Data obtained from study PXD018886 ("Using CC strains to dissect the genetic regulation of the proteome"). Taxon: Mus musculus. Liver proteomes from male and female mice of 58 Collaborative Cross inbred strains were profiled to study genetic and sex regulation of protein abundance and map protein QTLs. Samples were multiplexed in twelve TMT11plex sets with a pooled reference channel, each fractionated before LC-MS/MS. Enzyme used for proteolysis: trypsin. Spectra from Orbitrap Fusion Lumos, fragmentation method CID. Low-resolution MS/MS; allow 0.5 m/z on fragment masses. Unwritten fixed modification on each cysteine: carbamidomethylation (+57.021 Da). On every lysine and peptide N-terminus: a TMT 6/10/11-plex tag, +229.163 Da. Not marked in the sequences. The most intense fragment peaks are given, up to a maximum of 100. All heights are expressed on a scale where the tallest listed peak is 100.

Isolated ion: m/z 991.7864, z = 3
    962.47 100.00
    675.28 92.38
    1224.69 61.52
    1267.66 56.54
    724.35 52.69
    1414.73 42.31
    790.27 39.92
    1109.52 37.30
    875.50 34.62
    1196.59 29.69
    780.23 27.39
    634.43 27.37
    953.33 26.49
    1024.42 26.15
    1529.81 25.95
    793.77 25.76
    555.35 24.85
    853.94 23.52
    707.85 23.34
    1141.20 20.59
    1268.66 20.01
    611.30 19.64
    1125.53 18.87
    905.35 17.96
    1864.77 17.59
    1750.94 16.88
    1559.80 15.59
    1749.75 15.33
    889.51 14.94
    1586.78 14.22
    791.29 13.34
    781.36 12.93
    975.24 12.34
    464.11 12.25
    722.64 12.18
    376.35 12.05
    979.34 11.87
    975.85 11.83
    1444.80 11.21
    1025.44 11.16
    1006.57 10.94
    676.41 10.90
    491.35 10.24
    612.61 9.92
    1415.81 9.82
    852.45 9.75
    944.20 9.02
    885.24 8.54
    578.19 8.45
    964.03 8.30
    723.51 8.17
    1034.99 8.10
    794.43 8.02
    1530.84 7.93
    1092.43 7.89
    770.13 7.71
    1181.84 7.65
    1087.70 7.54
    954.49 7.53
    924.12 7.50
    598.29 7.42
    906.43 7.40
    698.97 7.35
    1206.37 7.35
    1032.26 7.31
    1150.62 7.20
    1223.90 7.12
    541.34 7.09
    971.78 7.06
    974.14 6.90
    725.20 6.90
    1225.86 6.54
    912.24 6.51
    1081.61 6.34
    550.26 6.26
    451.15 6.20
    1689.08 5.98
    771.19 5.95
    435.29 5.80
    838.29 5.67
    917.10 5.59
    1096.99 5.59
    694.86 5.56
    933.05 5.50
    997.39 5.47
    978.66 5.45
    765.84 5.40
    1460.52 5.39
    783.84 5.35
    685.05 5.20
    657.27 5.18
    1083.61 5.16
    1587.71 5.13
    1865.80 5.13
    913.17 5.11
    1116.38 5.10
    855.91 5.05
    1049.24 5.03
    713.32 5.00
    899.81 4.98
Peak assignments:
| m/z | ion |
|---|---|
| 376.35 | y_1 |
| 491.35 | y_2 |
| 578.19 | y_3 |
| 675.28 | y_4 |
| 790.27 | y_5 |
| 905.35 | y_6 |
| 962.47 | y_7 |
| 1109.52 | y_8 |
| 555.35 | y_8^2 |
| 1224.69 | y_9 |
| 1444.80 | y_11 |
| 1559.80 | y_12 |
| 780.23 | y_12^2 |
| 853.94 | y_13^2 |
| 889.51 | y_14^2 |
| 975.24 | y_16^2 |
| 1096.99 | y_19^2 |
| 1125.53 | y_20^2 |
| 464.11 | b_2 |
| 611.30 | b_3 |
| 724.35 | b_4 |
| 838.29 | b_6 |
| 953.33 | b_7 |
| 1024.42 | b_8 |
| 1081.61 | b_9 |
| 1196.59 | b_10 |
| 1267.66 | b_11 |
| 634.43 | b_11^2 |
| 1414.73 | b_12 |
| 707.85 | b_12^2 |
| 1529.81 | b_13 |
| 1586.78 | b_14 |
| 793.77 | b_14^2 |
| 1749.75 | b_15 |
| 875.50 | b_15^2 |
| 1864.77 | b_16 |
| 933.05 | b_16^2 |
| 1034.99 | b_18^2 |
| 657.27 | y_4-H2O |
| 698.97 | b_12-H2O^2 |
| 997.39 | b_17-H2O^2 |
| 1083.61 | b_19-H2O^2 |
| 1141.20 | b_20-H2O^2 |
| 1006.57 | b_17^2 or b_8-H2O |
| 676.41 | y_4 isotope |
| 725.20 | b_4 isotope |
| 791.29 | y_5 isotope |
| 906.43 | y_6 isotope |
| 954.49 | b_7 isotope |
| 1025.44 | b_8 isotope |
| 1225.86 | y_9 isotope |
| 1268.66 | b_11 isotope |
| 1415.81 | b_12 isotope |
| 1530.84 | b_13 isotope |
| 1587.71 | b_14 isotope |
| 1750.94 | b_15 isotope |
| 1865.80 | b_16 isotope |
Sequence: AYFIGGDAGDAFDGYDFGDDPSDK
Confidence: near certain
Chemical formula: C128[13C]8H187N27[15N]2O46 | Calculated mass: 2972.3394 Da | Precursor mass error: -0.7 ppm | Matched intensity: 79% | Cleavages seen: 22 of 23 | Protein match: Fibrinogen gamma chain (Fgg, Q8VCM7) | Organism: Mus musculus | Measured neutral mass: 2972.337 Da | Termini: one end was not made by the enzyme